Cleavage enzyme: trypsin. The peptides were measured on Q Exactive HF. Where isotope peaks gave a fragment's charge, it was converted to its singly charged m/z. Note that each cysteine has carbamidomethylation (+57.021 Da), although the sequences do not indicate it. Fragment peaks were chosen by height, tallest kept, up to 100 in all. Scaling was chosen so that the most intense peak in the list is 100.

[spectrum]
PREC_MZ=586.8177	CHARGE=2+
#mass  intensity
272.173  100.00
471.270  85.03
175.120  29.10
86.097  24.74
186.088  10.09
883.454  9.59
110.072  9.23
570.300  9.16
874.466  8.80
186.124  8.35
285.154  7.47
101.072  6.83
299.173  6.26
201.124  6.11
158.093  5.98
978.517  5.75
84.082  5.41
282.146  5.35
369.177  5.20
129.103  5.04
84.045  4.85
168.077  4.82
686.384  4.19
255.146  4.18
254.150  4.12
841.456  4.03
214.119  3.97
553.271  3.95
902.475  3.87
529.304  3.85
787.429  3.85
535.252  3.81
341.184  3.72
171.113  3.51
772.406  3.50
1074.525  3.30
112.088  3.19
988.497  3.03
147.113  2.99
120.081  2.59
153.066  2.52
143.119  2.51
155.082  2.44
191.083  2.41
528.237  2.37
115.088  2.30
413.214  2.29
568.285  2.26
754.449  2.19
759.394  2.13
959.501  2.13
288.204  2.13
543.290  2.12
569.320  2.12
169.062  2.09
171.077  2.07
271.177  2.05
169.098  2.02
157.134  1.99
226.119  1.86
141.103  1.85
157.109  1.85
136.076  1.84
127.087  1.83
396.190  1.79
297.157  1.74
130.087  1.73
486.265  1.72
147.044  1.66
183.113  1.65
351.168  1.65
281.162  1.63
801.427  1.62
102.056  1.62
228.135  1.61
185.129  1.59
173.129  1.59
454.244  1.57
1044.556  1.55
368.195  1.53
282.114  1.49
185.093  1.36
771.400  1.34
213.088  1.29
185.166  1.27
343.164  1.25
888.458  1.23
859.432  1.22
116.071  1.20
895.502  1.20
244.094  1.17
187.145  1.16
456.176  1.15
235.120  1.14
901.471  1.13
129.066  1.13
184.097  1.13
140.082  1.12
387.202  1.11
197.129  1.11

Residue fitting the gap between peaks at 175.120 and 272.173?
The interval measures 97.053 and matches proline (P), residue mass 97.053.

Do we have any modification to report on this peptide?
No, none.

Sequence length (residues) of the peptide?
Residues: 11.

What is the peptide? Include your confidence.
#1 QGISTTVVDPR (prob. 99%)

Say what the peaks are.
y2 (272.173), y1 (175.120), Imm-L/I (86.097), b2 (186.088), b9-H2O (883.454), y8 (874.466), a1 (101.072), b3 (299.173), int IS (201.124), a2 (158.093), b3-NH3 (282.146), b4-NH3 (369.177), Imm-Q-NH3 (84.045), b2-H2O (168.077), y6 (686.384), y2-NH3 (255.146), y7 (787.429), int GI (171.113), Imm-R-NH3 (112.088), int GI-CO (143.119), b2-NH3 (169.062), a3 (271.177), y1-H2O (157.109), y4 (486.265), int IS-H2O (183.113), b3-H2O (281.162), int IS-CO (173.129), b4-H2O (368.195), int DP-CO (185.093), int DP (213.088), b9 (901.471), y3 (387.202)